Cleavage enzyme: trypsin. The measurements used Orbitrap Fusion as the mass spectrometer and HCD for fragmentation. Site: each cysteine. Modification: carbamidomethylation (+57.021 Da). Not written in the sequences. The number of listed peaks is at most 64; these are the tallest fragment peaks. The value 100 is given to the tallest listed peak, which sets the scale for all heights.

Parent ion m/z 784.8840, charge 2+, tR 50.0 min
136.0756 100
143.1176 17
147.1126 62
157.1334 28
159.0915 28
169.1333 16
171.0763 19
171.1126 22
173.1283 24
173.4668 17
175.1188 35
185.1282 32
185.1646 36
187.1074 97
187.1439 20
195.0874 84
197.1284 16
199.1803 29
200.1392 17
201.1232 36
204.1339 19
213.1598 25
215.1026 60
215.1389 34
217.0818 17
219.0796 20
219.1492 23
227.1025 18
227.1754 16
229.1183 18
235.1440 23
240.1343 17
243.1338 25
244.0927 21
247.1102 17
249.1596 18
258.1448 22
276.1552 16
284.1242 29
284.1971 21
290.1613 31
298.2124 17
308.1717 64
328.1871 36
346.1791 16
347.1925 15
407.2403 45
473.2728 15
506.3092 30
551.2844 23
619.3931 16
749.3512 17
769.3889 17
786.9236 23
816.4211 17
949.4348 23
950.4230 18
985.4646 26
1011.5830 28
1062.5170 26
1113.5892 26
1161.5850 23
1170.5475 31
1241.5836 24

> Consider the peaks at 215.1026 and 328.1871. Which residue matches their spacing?
For a gap of 113.0845, the match is leucine or isoleucine (L/I), with residue mass 113.0841.

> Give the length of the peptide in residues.
14 residues.

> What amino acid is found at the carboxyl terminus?
Lysine (K).

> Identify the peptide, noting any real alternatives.
DVLAGQSEFAFQEK
Posterior probability: 0.99

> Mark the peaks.
y1 at 147.1126 | a2 at 187.1074 | b2 at 215.1026 | y2-H2O at 258.1448 | y2 at 276.1552 | VLA internal at 284.1971 | b3 at 328.1871 | y4 at 551.2844 | y6 at 769.3889 | y8 at 985.4646 | y10 at 1170.5475 | y11 at 1241.5836
Apparently also in the isolation window: HGIVVLAEGVMDAEK, charge 2, m/z 784.41; its peaks: b2 at 195.0874 | b3 at 308.1717 | y3 at 347.1925 | b4 at 407.2403 | b5 at 506.3092 | b6 at 619.3931 | y7 at 749.3512 | y9 at 949.4348 | y10 at 1062.5170 | y11 at 1161.5850